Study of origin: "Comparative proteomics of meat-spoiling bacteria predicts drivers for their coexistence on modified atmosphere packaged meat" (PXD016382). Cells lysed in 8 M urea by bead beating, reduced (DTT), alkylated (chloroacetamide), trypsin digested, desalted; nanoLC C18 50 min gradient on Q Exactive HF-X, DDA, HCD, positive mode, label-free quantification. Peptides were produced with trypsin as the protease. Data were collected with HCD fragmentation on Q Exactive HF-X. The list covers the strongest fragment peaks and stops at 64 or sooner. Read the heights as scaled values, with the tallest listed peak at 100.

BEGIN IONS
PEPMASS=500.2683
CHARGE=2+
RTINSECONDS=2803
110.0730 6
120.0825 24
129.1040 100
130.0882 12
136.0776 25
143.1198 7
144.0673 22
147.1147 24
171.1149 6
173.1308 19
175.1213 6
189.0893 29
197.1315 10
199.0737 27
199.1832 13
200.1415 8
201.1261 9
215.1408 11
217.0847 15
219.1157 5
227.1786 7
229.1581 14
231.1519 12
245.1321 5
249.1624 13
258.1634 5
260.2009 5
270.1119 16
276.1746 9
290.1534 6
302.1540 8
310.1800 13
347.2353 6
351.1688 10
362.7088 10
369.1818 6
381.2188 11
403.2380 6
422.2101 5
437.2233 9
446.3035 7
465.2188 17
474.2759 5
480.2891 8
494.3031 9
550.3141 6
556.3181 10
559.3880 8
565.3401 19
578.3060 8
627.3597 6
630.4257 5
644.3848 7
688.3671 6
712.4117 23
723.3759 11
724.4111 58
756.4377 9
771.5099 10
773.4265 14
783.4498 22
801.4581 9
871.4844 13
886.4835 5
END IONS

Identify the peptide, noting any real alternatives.
DTAFALAYK, firm

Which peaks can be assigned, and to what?
147.1147 -> y1 | 310.1800 -> y2 | 381.2188 -> y3 | 494.3031 -> y4 | 565.3401 -> y5 | 712.4117 -> y6 | 783.4498 -> y7 | 217.0847 -> b2 | 129.1040 -> y1-H2O | 130.0882 -> y1-NH3 | 199.0737 -> b2-H2O | 270.1119 -> b3-H2O | 189.0893 -> a2 | 290.1534 -> int. AFA | 403.2380 -> int. AFAL | 120.0825 -> immonium F | 136.0776 -> immonium Y

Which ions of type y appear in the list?
y1, y2, y3, y4, y5, y6 and y7.

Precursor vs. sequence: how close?
theoretical_mz=500.2609; error=+14.7 ppm.